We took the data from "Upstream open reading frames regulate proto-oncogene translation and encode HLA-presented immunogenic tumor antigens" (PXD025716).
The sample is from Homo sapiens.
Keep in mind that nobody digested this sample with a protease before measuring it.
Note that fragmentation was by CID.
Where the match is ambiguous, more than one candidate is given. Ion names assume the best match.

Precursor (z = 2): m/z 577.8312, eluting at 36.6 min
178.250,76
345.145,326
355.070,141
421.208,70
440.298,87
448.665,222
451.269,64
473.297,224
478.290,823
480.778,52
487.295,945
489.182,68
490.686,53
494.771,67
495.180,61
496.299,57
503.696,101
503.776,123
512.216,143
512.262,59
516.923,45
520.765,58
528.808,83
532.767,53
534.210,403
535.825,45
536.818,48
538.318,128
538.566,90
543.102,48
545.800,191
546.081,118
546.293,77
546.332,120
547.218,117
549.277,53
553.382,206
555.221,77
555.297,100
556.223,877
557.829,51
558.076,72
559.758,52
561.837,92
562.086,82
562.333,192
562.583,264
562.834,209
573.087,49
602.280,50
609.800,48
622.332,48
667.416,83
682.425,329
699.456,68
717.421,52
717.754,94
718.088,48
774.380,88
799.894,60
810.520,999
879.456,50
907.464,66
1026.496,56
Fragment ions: 345.145: y2, 421.208: internal-EKY, 440.298: b4, 478.290: b8-18^2+, 487.295: b8^2+, 553.382: b5, 602.280: y4, 682.425: b6, 810.520: b7
Match: ARVIIEKYY
Confidence: confident, 99%
Theoretical neutral mass: 1153.6495 Da
Backbone bonds with an ion: 5 of 8
Taxon: Homo sapiens
Measured neutral mass: 1153.648 Da
Residues whose order the peaks leave open: A1-I4